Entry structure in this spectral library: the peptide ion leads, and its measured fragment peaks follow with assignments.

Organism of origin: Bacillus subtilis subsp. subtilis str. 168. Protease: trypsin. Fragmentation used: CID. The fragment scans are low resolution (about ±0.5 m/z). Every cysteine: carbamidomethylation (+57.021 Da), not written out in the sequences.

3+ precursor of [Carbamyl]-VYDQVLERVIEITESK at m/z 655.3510
> (345.37 7) (y3-H2O+)
> (363.20 8) (y3+)
> (400.27 14)
> (431.32 6)
> (464.28 17) (y4+)
> (523.77 100) (b8++)
> (542.48 9)
> (549.17 11) (b4+)
> (557.22 9)
> (559.46 14) (y5-H2O+)
> (573.28 62) (b9++)
> (577.40 28) (y5+)
> (579.55 7)
> (590.14 10)
> (602.50 6)
> (610.60 7)
> (611.45 15)
> (614.26 7)
> (616.10 11)
> (624.91 8)
> (627.43 8)
> (628.81 7)
> (629.84 35) (b10++)
> (631.50 9)
> (633.64 19)
> (634.72 28)
> (637.44 19)
> (638.46 8)
> (640.41 9)
> (641.06 30)
> (643.50 22)
> (644.43 6)
> (680.34 17)
> (688.35 7)
> (694.39 35) (b11++)
> (706.42 84) (y6+)
> (729.29 7)
> (742.91 8)
> (750.91 17) (b12++)
> (779.67 10)
> (784.52 6)
> (785.61 8)
> (789.61 9)
> (791.43 7)
> (792.56 11) (b13-H2O++)
> (794.40 6)
> (801.43 33) (b13++)
> (802.08 7)
> (818.64 19)
> (819.66 55) (y7+)
> (828.32 9)
> (829.95 20) (y14++)
> (852.40 8)
> (860.85 9)
> (861.70 8)
> (863.77 17)
> (865.73 8)
> (887.07 10)
> (904.52 16)
> (911.63 68) (y15++)
> (918.32 6)
> (920.31 23)
> (1046.77 18) (b8+)
> (1145.76 29) (b9+)
Certainty: 0.85

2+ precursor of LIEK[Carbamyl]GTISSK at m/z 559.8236
> (199.06 10) (a2+)
> (227.09 9) (b2+)
> (310.22 6)
> (315.16 4)
> (321.16 10) (y3+)
> (356.28 3) (b3+)
> (414.24 3)
> (425.13 3)
> (434.29 10) (y4+)
> (437.66 9)
> (438.28 3)
> (442.24 3)
> (446.85 14) (y8++)
> (452.71 4)
> (466.46 7)
> (467.36 3)
> (473.03 3)
> (475.20 4)
> (480.80 5)
> (484.24 8)
> (493.26 5)
> (498.08 4)
> (499.24 5) (a4+)
> (500.35 4)
> (503.34 4)
> (506.93 4)
> (509.36 3) (b4-H2O+)
> (510.35 7) (b4-NH3+)
> (514.68 3)
> (516.31 15)
> (517.33 13)
> (524.15 3)
> (527.32 9) (b4+)
> (528.64 3)
> (529.24 7)
> (529.87 6)
> (535.33 3) (y5+)
> (538.17 100)
> (538.92 13)
> (541.54 8)
> (542.32 36)
> (543.35 8)
> (544.98 5)
> (547.69 4)
> (550.66 26) (p-H2O++)
> (551.36 25)
> (592.31 33) (y6+)
> (619.32 7)
> (668.35 3) (b6-NH3+)
> (746.46 3) (y7-NH3+)
> (763.39 18) (y7+)
> (780.63 4)
> (785.43 5)
> (792.48 3)
> (798.50 3) (b7+)
> (809.36 5)
> (849.61 3)
> (858.52 4)
> (875.53 17) (y8-NH3+)
> (892.49 39) (y8+)
> (971.68 3)
> (972.68 4)
> (985.60 5)
> (986.62 3)
Certainty: 0.90